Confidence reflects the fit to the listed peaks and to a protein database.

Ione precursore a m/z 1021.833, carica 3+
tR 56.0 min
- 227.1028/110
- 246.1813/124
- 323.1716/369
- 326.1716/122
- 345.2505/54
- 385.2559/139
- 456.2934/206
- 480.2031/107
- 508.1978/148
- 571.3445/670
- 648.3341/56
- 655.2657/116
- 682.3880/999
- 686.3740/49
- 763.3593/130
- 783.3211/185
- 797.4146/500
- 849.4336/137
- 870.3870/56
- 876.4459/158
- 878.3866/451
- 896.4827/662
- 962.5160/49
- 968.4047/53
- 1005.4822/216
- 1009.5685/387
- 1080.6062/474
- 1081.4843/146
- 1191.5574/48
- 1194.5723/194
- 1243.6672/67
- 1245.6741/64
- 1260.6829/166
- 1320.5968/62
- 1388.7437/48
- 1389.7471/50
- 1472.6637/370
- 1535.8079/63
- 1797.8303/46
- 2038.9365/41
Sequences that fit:
1. EVPPQPEVDLEGEETGNYAIVDPEAPLR (90%)
Modified residues: none | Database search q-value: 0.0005 | From protein: Elongation factor G 1 (fusA, P28371) | Neutral mass: 3062.477 Da
Annotation:
- 227.1028/110 PE internal
- 246.1813/124 none
- 323.1716/369 PPQ internal
- 326.1716/122 b3
- 345.2505/54 none
- 385.2559/139 y3
- 456.2934/206 y4
- 480.2031/107 none
- 508.1978/148 none
- 571.3445/670 none
- 648.3341/56 b6
- 655.2657/116 none
- 682.3880/999 y6
- 686.3740/49 none
- 763.3593/130 none
- 783.3211/185 none
- 797.4146/500 y7
- 849.4336/137 none
- 870.3870/56 none
- 876.4459/158 b8
- 878.3866/451 none
- 896.4827/662 y8
- 962.5160/49 none
- 968.4047/53 none
- 1005.4822/216 none
- 1009.5685/387 y9
- 1080.6062/474 y10
- 1081.4843/146 none
- 1191.5574/48 none
- 1194.5723/194 none
- 1243.6672/67 y11
- 1245.6741/64 none
- 1260.6829/166 none
- 1320.5968/62 none
- 1388.7437/48 none
- 1389.7471/50 none
- 1472.6637/370 none
- 1535.8079/63 none
- 1797.8303/46 none
- 2038.9365/41 none

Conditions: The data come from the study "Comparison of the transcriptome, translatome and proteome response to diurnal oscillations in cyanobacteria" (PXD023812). The sample analysed here came from Synechocystis sp. PCC 6803 substr. GT-I. The sample: strain: PCC 6803 substrain GT-I; material: cells; medium: BG-11; setting: turbidostat photobioreactor, artificial day-night light regime, 7% CO2. Enzyme: trypsin. Instrument: Q Exactive HF; fragmentation: HCD.